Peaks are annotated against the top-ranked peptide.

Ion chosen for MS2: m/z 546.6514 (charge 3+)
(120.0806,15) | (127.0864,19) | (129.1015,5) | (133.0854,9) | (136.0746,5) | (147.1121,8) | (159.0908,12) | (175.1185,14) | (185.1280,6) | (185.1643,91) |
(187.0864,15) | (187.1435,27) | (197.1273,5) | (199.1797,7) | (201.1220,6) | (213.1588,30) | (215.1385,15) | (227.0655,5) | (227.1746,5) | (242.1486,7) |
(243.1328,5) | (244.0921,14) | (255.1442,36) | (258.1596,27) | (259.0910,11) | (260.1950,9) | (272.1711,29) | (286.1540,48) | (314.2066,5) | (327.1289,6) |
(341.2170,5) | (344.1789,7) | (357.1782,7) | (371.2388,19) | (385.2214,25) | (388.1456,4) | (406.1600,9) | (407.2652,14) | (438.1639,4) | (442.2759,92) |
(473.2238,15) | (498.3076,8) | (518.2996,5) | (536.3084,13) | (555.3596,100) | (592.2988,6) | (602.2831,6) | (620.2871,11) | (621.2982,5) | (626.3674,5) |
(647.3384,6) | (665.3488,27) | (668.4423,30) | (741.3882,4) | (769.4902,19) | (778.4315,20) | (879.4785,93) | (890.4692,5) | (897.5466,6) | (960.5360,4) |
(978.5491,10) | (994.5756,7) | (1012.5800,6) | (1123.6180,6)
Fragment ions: y1 +R 175.12 | y2 +P 272.17 | y3 +V 371.24 | y4 +A 442.28 | y5 +I 555.36 | y6 +L 668.44 | y7 +T 769.49 | y8 +Q 897.55 | y9 +D 1012.58 | b2 +VW 286.15 | b3 +V 385.22 | b4 +L 498.31 | b5 +Q 626.37 | b6 +D 741.39 | y2-NH3 255.14 | a2 258.16 | int(IA) 185.13 | int(TL-CO) 187.14 | int(VP) 197.13 | int(LI-CO) 199.18 | int(TL) 215.14 | int(LI) 227.17 | int(LQ) 242.15 | int(QD) 244.09 | int(VLQ) 341.22 | int(LQD) 357.18 | Imm-W 159.09
Candidate peptides:
1. VWVLQDQTLIAVPR (confidence 99%)
Modifications: none; Chemical formula: C76H124N20O20; Calculated mass: 1636.9301 Da; Matched intensity: 53%; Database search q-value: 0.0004; Protein match: Interleukin-36 alpha (IL36A, Q9UHA7); Residues the ladder does not order: V1-W2
Likely co-fragmented peptide: LVTLEEFLK, 2+, precursor 546.32. Ions: y1 147.11 | b2 213.16 | y2 260.20 | b3 314.21 | y3 407.27 | y4 536.31 | y5 665.35 | y6 778.43 | y7 879.48 | y8 978.55

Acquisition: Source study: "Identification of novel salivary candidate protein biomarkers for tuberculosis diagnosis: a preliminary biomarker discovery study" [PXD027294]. Derived from Homo sapiens. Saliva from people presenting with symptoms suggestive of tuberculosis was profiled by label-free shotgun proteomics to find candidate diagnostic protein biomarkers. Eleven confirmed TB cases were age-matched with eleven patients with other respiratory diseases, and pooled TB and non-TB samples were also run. Sample details: material: saliva. The digesting enzyme was trypsin. Mass spectrometer Q Exactive, fragmentation HCD.